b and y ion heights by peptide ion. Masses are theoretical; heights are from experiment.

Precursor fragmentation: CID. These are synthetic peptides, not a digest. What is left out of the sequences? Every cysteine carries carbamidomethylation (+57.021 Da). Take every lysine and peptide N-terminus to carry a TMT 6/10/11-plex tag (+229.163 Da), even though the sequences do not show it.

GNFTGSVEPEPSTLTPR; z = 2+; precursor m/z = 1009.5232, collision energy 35
productMz 1843.927 intensity 2 annotation b_16
productMz 1746.875 intensity 5 annotation b_15
productMz 1731.855 intensity 2 annotation y_16
productMz 1645.827 intensity 4 annotation b_14
productMz 1617.812 intensity 5 annotation y_15
productMz 1532.743 intensity 2 annotation b_13
productMz 1470.743 intensity 14 annotation y_14
productMz 1431.695 intensity 2 annotation b_12
productMz 1369.696 intensity 19 annotation y_13
productMz 1312.674 intensity 6 annotation y_12
productMz 1247.611 intensity 67 annotation b_10
productMz 1225.642 intensity 10 annotation y_11
productMz 1126.574 intensity 28 annotation y_10
productMz 1118.568 intensity 3 annotation b_9
productMz 1021.515 intensity 66 annotation b_8
productMz 997.531 intensity 60 annotation y_9
productMz 900.479 intensity 2 annotation y_8
productMz 892.473 intensity 34 annotation b_7
productMz 793.404 intensity 36 annotation b_6
productMz 771.436 intensity 100 annotation y_7
productMz 735.875 intensity 1 annotation y_14++
productMz 706.372 intensity 9 annotation b_5
productMz 674.383 intensity 1 annotation y_6
productMz 649.351 intensity 14 annotation b_4
productMz 587.351 intensity 3 annotation y_5
productMz 548.303 intensity 12 annotation b_3
productMz 486.303 intensity 2 annotation y_4
productMz 401.235 intensity 8 annotation b_2
productMz 373.219 intensity 5 annotation y_3

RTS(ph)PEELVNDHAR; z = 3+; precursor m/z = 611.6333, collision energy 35
productMz 1179.575 intensity 24 annotation y_10
productMz 1082.522 intensity 1 annotation y_9
productMz 1009.455 intensity 2 annotation b_6
productMz 953.480 intensity 21 annotation y_8
productMz 880.413 intensity 2 annotation b_5
productMz 829.891 intensity 6 annotation b_12++
productMz 824.437 intensity 33 annotation y_7
productMz 794.372 intensity 5 annotation b_11++
productMz 725.842 intensity 68 annotation b_10++
productMz 724.314 intensity 1 annotation y_12++
productMz 711.353 intensity 28 annotation y_6
productMz 673.790 intensity 4 annotation y_11++
productMz 668.329 intensity 11 annotation b_9++
productMz 654.317 intensity 15 annotation b_3
productMz 590.291 intensity 100 annotation y_10++
productMz 561.773 intensity 29 annotation b_7++
productMz 541.765 intensity 3 annotation y_9++
productMz 505.231 intensity 51 annotation b_6++
productMz 498.242 intensity 8 annotation y_4
productMz 487.319 intensity 4 annotation b_2
productMz 477.244 intensity 2 annotation y_8++
productMz 440.710 intensity 25 annotation b_5++
productMz 412.722 intensity 3 annotation y_7++
productMz 386.271 intensity 2 annotation b_1
productMz 383.215 intensity 67 annotation y_3
productMz 376.189 intensity 4 annotation b_4++
productMz 356.180 intensity 9 annotation y_6++
productMz 327.662 intensity 14 annotation b_3++
productMz 306.646 intensity 1 annotation y_5++
productMz 246.156 intensity 2 annotation y_2
productMz 244.163 intensity 2 annotation b_2++
productMz 193.639 intensity 4 annotation b_1++
productMz 175.119 intensity 3 annotation y_1

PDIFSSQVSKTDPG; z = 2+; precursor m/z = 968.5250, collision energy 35
productMz 1234.648 intensity 1 annotation y_10
productMz 1103.593 intensity 1 annotation b_8
productMz 931.009 intensity 1 annotation b_13++
productMz 882.483 intensity 100 annotation b_12++
productMz 833.457 intensity 2 annotation y_6
productMz 824.969 intensity 4 annotation b_11++
productMz 789.434 intensity 1 annotation b_5
productMz 774.445 intensity 3 annotation b_10++
productMz 702.402 intensity 1 annotation b_4

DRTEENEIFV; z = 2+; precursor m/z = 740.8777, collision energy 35
productMz 1216.601 intensity 21 annotation b_8
productMz 1136.558 intensity 5 annotation y_9
productMz 1103.517 intensity 15 annotation b_7
productMz 974.474 intensity 2 annotation b_6
productMz 860.431 intensity 4 annotation b_5
productMz 731.389 intensity 6 annotation b_4
productMz 682.338 intensity 64 annotation b_9++
productMz 608.804 intensity 100 annotation b_8++
productMz 552.262 intensity 74 annotation b_7++
productMz 501.298 intensity 1 annotation b_2
productMz 487.741 intensity 6 annotation b_6++
productMz 430.719 intensity 5 annotation b_5++
productMz 345.197 intensity 4 annotation b_1
productMz 265.155 intensity 5 annotation y_2

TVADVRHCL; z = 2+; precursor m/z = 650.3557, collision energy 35
productMz 969.493 intensity 3 annotation y_8
productMz 871.520 intensity 5 annotation b_6
productMz 870.425 intensity 3 annotation y_7
productMz 799.388 intensity 2 annotation y_6
productMz 715.419 intensity 2 annotation b_5
productMz 684.361 intensity 100 annotation y_5
productMz 616.350 intensity 100 annotation b_4
productMz 585.293 intensity 10 annotation y_4
productMz 584.808 intensity 10 annotation b_8++
productMz 504.793 intensity 3 annotation b_7++
productMz 501.323 intensity 3 annotation b_3
productMz 436.264 intensity 2 annotation b_6++
productMz 430.286 intensity 4 annotation b_2
productMz 429.191 intensity 5 annotation y_3
productMz 331.218 intensity 3 annotation b_1

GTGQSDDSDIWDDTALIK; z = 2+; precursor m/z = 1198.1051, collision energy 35
productMz 1950.949 intensity 4 annotation y_15
productMz 1906.850 intensity 24 annotation b_16
productMz 1822.891 intensity 7 annotation y_14
productMz 1793.766 intensity 12 annotation b_15
productMz 1735.859 intensity 2 annotation y_13
productMz 1722.729 intensity 8 annotation b_14
productMz 1621.682 intensity 68 annotation b_13
productMz 1620.832 intensity 32 annotation y_12
productMz 1506.655 intensity 75 annotation b_12
productMz 1505.805 intensity 75 annotation y_11
productMz 1418.773 intensity 7 annotation y_10
productMz 1391.628 intensity 18 annotation b_11
productMz 1303.746 intensity 73 annotation y_9
productMz 1205.548 intensity 25 annotation b_10
productMz 1190.662 intensity 11 annotation y_8
productMz 1092.464 intensity 100 annotation b_9
productMz 1004.583 intensity 22 annotation y_7
productMz 977.437 intensity 11 annotation b_8
productMz 975.978 intensity 7 annotation y_15++
productMz 911.949 intensity 7 annotation y_14++
productMz 890.405 intensity 78 annotation b_7
productMz 889.556 intensity 71 annotation y_6
productMz 868.433 intensity 4 annotation y_13++
productMz 775.378 intensity 57 annotation b_6
productMz 774.529 intensity 60 annotation y_5
productMz 709.890 intensity 3 annotation y_10++
productMz 673.481 intensity 12 annotation y_4
productMz 660.351 intensity 9 annotation b_5
productMz 602.444 intensity 12 annotation y_3
productMz 573.319 intensity 10 annotation b_4
productMz 489.360 intensity 20 annotation y_2
productMz 445.261 intensity 5 annotation b_3
productMz 388.239 intensity 1 annotation b_2
productMz 376.276 intensity 29 annotation y_1

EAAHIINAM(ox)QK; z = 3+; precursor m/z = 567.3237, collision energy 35
productMz 978.557 intensity 2 annotation b_7
productMz 949.534 intensity 8 annotation y_6
productMz 864.514 intensity 10 annotation b_6
productMz 836.450 intensity 32 annotation y_5
productMz 751.430 intensity 14 annotation b_5
productMz 722.407 intensity 17 annotation y_4
productMz 671.379 intensity 5 annotation y_10++
productMz 662.848 intensity 8 annotation b_10++
productMz 651.370 intensity 22 annotation y_3
productMz 638.346 intensity 32 annotation b_4
productMz 600.342 intensity 7 annotation y_8++
productMz 598.818 intensity 27 annotation b_9++
productMz 531.813 intensity 8 annotation y_7++
productMz 525.301 intensity 56 annotation b_8++
productMz 504.334 intensity 27 annotation y_2
productMz 501.287 intensity 14 annotation b_3
productMz 489.782 intensity 59 annotation b_7++
productMz 475.271 intensity 15 annotation y_6++
productMz 432.761 intensity 36 annotation b_6++
productMz 430.250 intensity 2 annotation b_2
productMz 418.729 intensity 22 annotation y_5++
productMz 376.276 intensity 100 annotation y_1
productMz 361.707 intensity 10 annotation y_4++
productMz 359.213 intensity 2 annotation b_1
productMz 326.189 intensity 7 annotation y_3++
productMz 319.677 intensity 44 annotation b_4++

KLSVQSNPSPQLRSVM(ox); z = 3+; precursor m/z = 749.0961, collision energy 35
productMz 1231.610 intensity 7 annotation y_11
productMz 1215.746 intensity 17 annotation b_7
productMz 1144.578 intensity 7 annotation y_10
productMz 1101.703 intensity 3 annotation b_6
productMz 1040.618 intensity 17 annotation b_15++
productMz 1030.535 intensity 59 annotation y_9
productMz 1014.671 intensity 17 annotation b_5
productMz 991.083 intensity 7 annotation b_14++
productMz 947.567 intensity 3 annotation b_13++
productMz 933.482 intensity 14 annotation y_8
productMz 886.613 intensity 7 annotation b_4
productMz 869.517 intensity 7 annotation b_12++
productMz 846.450 intensity 45 annotation y_7
productMz 812.975 intensity 7 annotation b_11++
productMz 700.512 intensity 38 annotation b_2
productMz 656.903 intensity 7 annotation b_8++
productMz 621.339 intensity 3 annotation y_5
productMz 608.377 intensity 100 annotation b_7++
productMz 587.428 intensity 3 annotation b_1
productMz 551.355 intensity 34 annotation b_6++
productMz 515.771 intensity 10 annotation y_9++
productMz 508.255 intensity 52 annotation y_4
productMz 443.810 intensity 17 annotation b_4++
productMz 423.729 intensity 10 annotation y_7++
productMz 394.276 intensity 17 annotation b_3++

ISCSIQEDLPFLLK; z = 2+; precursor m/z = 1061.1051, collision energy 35
productMz 1778.956 intensity 20 annotation y_13
productMz 1745.935 intensity 18 annotation b_13
productMz 1691.924 intensity 5 annotation y_12
productMz 1632.850 intensity 12 annotation b_12
productMz 1531.893 intensity 8 annotation y_11
productMz 1519.766 intensity 10 annotation b_11
productMz 1444.861 intensity 7 annotation y_10
productMz 1372.698 intensity 4 annotation b_10
productMz 1331.777 intensity 19 annotation y_9
productMz 1275.645 intensity 53 annotation b_9
productMz 1203.719 intensity 13 annotation y_8
productMz 1162.561 intensity 100 annotation b_8
productMz 1074.676 intensity 15 annotation y_7
productMz 1047.534 intensity 20 annotation b_7
productMz 959.649 intensity 75 annotation y_6
productMz 918.492 intensity 24 annotation b_6
productMz 889.982 intensity 2 annotation y_13++
productMz 846.565 intensity 59 annotation y_5
productMz 790.433 intensity 22 annotation b_5
productMz 766.450 intensity 1 annotation y_11++
productMz 749.512 intensity 5 annotation y_4
productMz 677.349 intensity 12 annotation b_4
productMz 602.444 intensity 13 annotation y_3
productMz 590.317 intensity 10 annotation b_3
productMz 489.360 intensity 17 annotation y_2
productMz 430.286 intensity 3 annotation b_2
productMz 376.276 intensity 21 annotation y_1
productMz 343.254 intensity 5 annotation b_1

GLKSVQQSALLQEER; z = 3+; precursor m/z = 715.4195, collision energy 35
productMz 1387.718 intensity 4 annotation y_12
productMz 1357.820 intensity 1 annotation b_9
productMz 1300.686 intensity 4 annotation y_11
productMz 1201.617 intensity 16 annotation y_10
productMz 1199.751 intensity 1 annotation b_7
productMz 1073.559 intensity 19 annotation y_9
productMz 1071.693 intensity 7 annotation b_6
productMz 985.570 intensity 49 annotation b_14++
productMz 945.500 intensity 30 annotation y_8
productMz 943.634 intensity 9 annotation b_5
productMz 929.533 intensity 9 annotation y_14++
productMz 921.048 intensity 68 annotation b_13++
productMz 872.991 intensity 12 annotation y_13++
productMz 858.468 intensity 22 annotation y_7
productMz 856.527 intensity 36 annotation b_12++
productMz 844.566 intensity 4 annotation b_4
productMz 792.498 intensity 46 annotation b_11++
productMz 787.431 intensity 19 annotation y_6
productMz 757.534 intensity 4 annotation b_3
productMz 735.956 intensity 100 annotation b_10++
productMz 694.362 intensity 6 annotation y_12++
productMz 679.414 intensity 83 annotation b_9++
productMz 674.347 intensity 25 annotation y_5
productMz 643.895 intensity 49 annotation b_8++
productMz 601.312 intensity 6 annotation y_10++
productMz 600.379 intensity 49 annotation b_7++
productMz 561.263 intensity 13 annotation y_4
productMz 537.283 intensity 19 annotation y_9++
productMz 536.350 intensity 33 annotation b_6++
productMz 472.321 intensity 23 annotation b_5++
productMz 433.204 intensity 4 annotation y_3
productMz 422.786 intensity 25 annotation b_4++
productMz 400.276 intensity 4 annotation b_2
productMz 379.270 intensity 10 annotation b_3++
productMz 304.162 intensity 25 annotation y_2
productMz 287.192 intensity 6 annotation b_1

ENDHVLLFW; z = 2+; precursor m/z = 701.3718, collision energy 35
productMz 1050.578 intensity 13 annotation b_7
productMz 937.494 intensity 12 annotation b_6
productMz 824.410 intensity 10 annotation b_5
productMz 814.461 intensity 1 annotation y_6
productMz 725.342 intensity 5 annotation b_4
productMz 677.402 intensity 2 annotation y_5
productMz 599.327 intensity 31 annotation b_8++
productMz 588.283 intensity 7 annotation b_3
productMz 578.334 intensity 2 annotation y_4
productMz 525.793 intensity 100 annotation b_7++
productMz 473.256 intensity 1 annotation b_2
productMz 469.251 intensity 68 annotation b_6++
productMz 465.250 intensity 1 annotation y_3
productMz 412.709 intensity 29 annotation b_5++
productMz 363.174 intensity 10 annotation b_4++
productMz 352.166 intensity 9 annotation y_2

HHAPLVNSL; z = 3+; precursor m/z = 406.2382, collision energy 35
productMz 642.382 intensity 1 annotation y_6
productMz 575.325 intensity 7 annotation b_3
productMz 543.306 intensity 100 annotation b_8++
productMz 504.288 intensity 5 annotation b_2
productMz 499.790 intensity 66 annotation b_7++
productMz 442.769 intensity 80 annotation b_6++
productMz 432.245 intensity 1 annotation y_4
productMz 425.743 intensity 4 annotation y_8++
productMz 393.235 intensity 37 annotation b_5++
productMz 367.229 intensity 7 annotation b_1
productMz 333.177 intensity 6 annotation y_3
productMz 288.166 intensity 61 annotation b_3++
productMz 252.648 intensity 17 annotation b_2++
productMz 219.134 intensity 14 annotation y_2
productMz 132.102 intensity 10 annotation y_1